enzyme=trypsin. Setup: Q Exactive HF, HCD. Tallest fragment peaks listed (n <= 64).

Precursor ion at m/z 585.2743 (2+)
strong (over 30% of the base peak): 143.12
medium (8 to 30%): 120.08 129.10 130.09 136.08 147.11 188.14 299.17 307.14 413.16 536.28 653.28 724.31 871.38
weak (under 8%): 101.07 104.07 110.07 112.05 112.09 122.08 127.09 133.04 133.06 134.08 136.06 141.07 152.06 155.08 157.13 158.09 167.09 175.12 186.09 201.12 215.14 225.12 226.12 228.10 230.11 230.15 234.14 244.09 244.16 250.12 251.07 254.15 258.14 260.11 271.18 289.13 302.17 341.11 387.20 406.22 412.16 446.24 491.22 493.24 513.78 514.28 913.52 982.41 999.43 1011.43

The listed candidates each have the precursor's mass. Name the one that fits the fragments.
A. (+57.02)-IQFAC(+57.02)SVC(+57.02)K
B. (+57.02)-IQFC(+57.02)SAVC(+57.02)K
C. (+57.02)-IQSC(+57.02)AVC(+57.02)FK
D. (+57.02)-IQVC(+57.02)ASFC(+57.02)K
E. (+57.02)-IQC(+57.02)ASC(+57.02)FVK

(+57.02)-IQFAC(+57.02)SVC(+57.02)K, labeled A. Ion matches (b and y): 10 for A, 8 for B, 4 for C, 5 for D and 4 for E.

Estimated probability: 90%
Peak assignments: y(1)+ (147.11) | y(2)+ (307.14) | y(3)+ (406.22) | y(4)+ (493.24) | y(5)+ (653.28) | y(6)+ (724.31) | y(7)+ (871.38) | y(8)+ (999.43) | b(2)+ (299.17) | b(3)+ (446.24) | y(1)-H2O+ (129.10) | y(1)-NH3+ (130.09) | y(2)-H2O+ (289.13) | y(8)-NH3+ (982.41) | y(8)-H2O++ (491.22) | a(1)+ (143.12) | a(2)+ (271.18) | internal VC(+57.02) (260.11) | imm. Q (101.07) | imm. F (120.08) | imm. C(cam) (133.04)